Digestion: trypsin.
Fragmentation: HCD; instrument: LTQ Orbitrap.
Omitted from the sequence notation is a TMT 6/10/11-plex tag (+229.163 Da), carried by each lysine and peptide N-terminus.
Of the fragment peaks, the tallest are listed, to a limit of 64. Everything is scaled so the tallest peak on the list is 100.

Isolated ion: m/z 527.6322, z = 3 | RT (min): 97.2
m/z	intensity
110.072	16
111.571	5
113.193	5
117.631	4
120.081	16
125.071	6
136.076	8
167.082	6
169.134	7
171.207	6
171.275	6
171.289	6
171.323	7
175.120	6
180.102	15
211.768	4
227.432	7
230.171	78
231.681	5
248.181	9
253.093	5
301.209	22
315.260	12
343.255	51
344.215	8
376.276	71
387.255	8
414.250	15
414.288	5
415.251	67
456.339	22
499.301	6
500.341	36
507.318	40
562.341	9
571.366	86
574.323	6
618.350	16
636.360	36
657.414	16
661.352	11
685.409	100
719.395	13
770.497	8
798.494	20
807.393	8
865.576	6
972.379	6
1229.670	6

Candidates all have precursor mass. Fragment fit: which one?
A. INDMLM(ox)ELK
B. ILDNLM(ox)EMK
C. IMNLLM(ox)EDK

Answer: B

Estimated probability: 99%
Assignments: tag ion 230.171, a1 315.260, b1 343.255, y1 376.276, b2 456.339, y2 507.318, b3 571.366, y3-H2O 618.350, y3 636.360, a4 657.414, b4 685.409, y4-CH4SO 719.395, a5 770.497, b5 798.494